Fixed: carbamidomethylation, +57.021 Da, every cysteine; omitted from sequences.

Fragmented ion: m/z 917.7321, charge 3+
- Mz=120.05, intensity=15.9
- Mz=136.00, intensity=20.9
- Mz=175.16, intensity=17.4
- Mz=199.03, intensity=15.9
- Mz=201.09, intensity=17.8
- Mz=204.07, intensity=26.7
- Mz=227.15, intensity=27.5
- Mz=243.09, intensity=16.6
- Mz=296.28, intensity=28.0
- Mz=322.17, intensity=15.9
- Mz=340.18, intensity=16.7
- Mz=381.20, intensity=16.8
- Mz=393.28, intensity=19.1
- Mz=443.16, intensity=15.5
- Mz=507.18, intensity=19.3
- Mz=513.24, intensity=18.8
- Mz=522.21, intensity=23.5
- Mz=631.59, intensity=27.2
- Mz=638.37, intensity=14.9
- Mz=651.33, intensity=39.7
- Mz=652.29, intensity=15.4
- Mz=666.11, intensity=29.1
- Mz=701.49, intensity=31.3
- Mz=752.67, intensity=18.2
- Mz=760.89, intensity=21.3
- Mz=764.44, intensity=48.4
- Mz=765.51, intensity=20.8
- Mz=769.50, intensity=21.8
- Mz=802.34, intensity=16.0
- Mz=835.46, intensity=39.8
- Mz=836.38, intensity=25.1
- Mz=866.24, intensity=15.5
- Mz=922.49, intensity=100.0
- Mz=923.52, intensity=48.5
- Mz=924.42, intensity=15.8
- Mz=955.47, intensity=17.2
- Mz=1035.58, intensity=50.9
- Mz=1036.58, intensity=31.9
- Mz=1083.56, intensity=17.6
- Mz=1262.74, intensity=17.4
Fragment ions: Imm-F (120.05), y_1 (175.16), b_2 (201.09), b_3-18 (296.28), y_2 (322.17), y_3 (393.28), b_4 (443.16), y_4 (522.21), y_11^2 (631.59), y_5 (651.33), y_5+i (652.29), y_12-98^2 (666.11), y_13-98^2 (701.49), y_6 (764.44), y_6+i (765.51), y_7 (835.46), y_7+i (836.38), y_8 (922.49), y_8+i (923.52), b_10-98 (955.47), y_9 (1035.58), y_9+i (1036.58), b_12-98 (1083.56)
Peptide call: LSLES(+79.97)EGAGEGAAAS(+79.97)PELSALEEAFR (90%); or LS(+79.97)LESEGAGEGAAAS(+79.97)PELSALEEAFR (5%)
Too few site-determining ions to place the modification firmly.
Modified residues: phosphorylation on S5 and phosphorylation on S15
Formula: C110H177N29O49P2
Monoisotopic mass: 2750.1725 Da
Precursor mass error: +0.7 ppm
Explained intensity: 68%
Organism: Homo sapiens
Stretches of unproven order: L1-S2, L3-E4, S5-S15, P16-E17

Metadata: The sample under study is from Homo sapiens. The sample: material: fresh frozen brain tissue; clinical group: normal brain. Acquisition was done on Orbitrap Fusion Lumos. MS2 resolution: low (0.5 m/z tolerance).